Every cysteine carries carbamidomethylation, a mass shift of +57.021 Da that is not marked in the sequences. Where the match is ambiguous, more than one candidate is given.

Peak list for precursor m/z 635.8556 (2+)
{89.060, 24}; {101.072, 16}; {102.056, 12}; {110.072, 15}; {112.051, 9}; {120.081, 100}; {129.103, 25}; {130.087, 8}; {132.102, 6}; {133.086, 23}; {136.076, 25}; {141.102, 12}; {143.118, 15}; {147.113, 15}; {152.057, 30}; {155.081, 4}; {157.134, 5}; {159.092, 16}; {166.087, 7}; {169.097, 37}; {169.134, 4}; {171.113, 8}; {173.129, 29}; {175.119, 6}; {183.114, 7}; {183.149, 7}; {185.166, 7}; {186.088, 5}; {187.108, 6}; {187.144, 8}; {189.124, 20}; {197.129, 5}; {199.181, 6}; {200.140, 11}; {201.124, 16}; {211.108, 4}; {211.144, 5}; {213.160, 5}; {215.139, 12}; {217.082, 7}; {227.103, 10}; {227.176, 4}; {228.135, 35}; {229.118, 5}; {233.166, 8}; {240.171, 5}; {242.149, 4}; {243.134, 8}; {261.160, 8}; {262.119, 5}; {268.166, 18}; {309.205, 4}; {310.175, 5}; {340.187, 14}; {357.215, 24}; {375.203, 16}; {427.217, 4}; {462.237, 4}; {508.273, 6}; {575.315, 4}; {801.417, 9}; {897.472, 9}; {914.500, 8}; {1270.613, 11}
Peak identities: 189.124 -> y2+ | 357.215 -> y4+ | 228.135 -> b2+ | 375.203 -> b3+ | 575.315 -> b5+ | 801.417 -> b7+ | 914.500 -> b8+ | 171.113 -> y2-H2O+ | 242.149 -> y3-H2O+ | 211.108 -> b2-NH3+ | 897.472 -> b8-NH3+ | 200.140 -> a2+ | 268.166 -> internal PAV | 340.187 -> internal PEL | 427.217 -> internal LSPE | 462.237 -> internal NFLS | 102.056 -> imm(E) | 120.081 -> imm(F)
Call: LNFLSPELPAVA [firm, 99%]
Formula: C60H95N13O17
Calculated mass: 1269.6969 Da
Backbone bonds with an ion: 6 of 11
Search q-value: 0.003
Source protein: Trifunctional enzyme subunit beta, mitochondrial (Hadhb, Q99JY0)
Residues: 205-216
Taxon: Mus musculus
Measured neutral mass: 1269.697 Da
Termini: one end was not made by the enzyme
Order not shown by the fragments: L1-N2, L4-S5, P6-E7, P9-A10, V11-A12

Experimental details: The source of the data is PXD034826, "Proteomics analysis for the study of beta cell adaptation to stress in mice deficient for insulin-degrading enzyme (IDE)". In terms of species, the sample is from Mus musculus. Experimental condition: strain: NOD; material: pancreatic islets. Protein digestion was performed with trypsin. The instrument used was timsTOF. Peaks come from MaxQuant's processed lists, in which most multiply charged fragments are given as 1+.